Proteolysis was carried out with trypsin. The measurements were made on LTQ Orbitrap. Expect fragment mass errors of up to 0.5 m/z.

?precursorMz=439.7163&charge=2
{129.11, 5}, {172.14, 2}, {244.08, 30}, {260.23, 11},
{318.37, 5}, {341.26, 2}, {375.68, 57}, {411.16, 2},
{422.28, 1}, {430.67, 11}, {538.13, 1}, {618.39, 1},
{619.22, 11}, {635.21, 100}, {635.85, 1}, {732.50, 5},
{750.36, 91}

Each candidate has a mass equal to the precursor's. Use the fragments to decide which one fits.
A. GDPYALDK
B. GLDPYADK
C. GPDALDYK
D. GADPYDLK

D = GADPYDLK.

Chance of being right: 99%
Identified fragments:
b3	244.08
y2	260.23
y5++	318.37
b4	341.26
y6++	375.68
prec-H2O++	430.67
b6	619.22
y5	635.21
y6	750.36